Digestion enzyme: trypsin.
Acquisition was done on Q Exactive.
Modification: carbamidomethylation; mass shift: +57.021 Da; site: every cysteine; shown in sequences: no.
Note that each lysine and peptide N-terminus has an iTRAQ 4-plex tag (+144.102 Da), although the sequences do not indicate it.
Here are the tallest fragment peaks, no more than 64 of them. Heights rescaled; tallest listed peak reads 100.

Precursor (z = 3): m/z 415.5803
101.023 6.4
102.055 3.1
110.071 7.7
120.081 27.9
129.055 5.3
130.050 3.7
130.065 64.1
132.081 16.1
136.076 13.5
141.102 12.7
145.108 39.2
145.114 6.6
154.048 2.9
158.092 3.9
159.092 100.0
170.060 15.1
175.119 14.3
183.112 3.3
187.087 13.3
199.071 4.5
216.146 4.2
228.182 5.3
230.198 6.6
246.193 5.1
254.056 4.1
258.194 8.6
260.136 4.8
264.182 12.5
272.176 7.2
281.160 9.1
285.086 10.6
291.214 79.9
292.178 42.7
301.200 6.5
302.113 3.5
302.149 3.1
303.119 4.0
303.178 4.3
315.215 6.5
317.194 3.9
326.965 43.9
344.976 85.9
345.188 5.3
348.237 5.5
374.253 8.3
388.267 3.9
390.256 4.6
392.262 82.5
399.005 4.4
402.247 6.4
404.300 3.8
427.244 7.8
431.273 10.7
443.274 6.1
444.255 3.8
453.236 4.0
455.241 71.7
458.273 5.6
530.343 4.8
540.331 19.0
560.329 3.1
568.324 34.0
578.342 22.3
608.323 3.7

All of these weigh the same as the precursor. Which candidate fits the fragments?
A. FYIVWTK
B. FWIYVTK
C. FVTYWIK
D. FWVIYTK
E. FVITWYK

Answer: A
b and y ions that find a matching peak: 6 for A, 3 for B, 3 for C, 3 for D and 2 for E.

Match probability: 99%
Fragment annotation: immonium F at 120.081 | immonium Y at 136.076 | intact tag at 145.108 | immonium W at 159.092 | a1 at 264.182 | y3-NH3++ at 281.160 | y1 at 291.214 | b1 at 292.178 | y2-H2O at 374.253 | y2 at 392.262 | a2 at 427.244 | b2 at 455.241 | a3 at 540.331 | y3-H2O at 560.329 | b3 at 568.324 | y3 at 578.342